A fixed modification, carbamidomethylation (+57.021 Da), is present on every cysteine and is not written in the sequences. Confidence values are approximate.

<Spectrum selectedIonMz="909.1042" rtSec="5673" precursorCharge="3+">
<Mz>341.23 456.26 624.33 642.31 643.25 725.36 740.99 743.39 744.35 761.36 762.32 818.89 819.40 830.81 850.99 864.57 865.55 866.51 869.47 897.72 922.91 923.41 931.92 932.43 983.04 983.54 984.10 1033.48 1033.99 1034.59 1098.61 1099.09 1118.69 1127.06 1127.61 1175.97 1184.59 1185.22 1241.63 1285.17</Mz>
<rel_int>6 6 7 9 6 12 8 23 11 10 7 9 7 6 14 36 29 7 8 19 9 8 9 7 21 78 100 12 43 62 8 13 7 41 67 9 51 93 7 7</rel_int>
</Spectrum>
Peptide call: GTSIDGETPMTRPSSDTQPFAALAFK - uncertain, 60%; else another sequence or form - uncertain, 40%
Interpreted peaks: 341.23 b4-H2O, 456.26 b5-H2O, 642.31 b7-H2O, 743.39 b8-H2O, 744.35 b8-H2O isotope, 761.36 b8, 818.89 y15^2, 864.57 y8, 922.91 b18-NH3^2 or b18-H2O^2, 983.04 y18^2, 1033.99 y19^2

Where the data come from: The sample analysed here came from Prymnesium parvum. Conditions of this sample: strain: 12B1; material: lyophilized cell pellet; extract: tryptic peptides (urea/SDS lysate). Peptides were generated by digestion with trypsin. Mass spectrometer Orbitrap Fusion, fragmentation CID. Expect fragment mass errors of up to 0.5 m/z.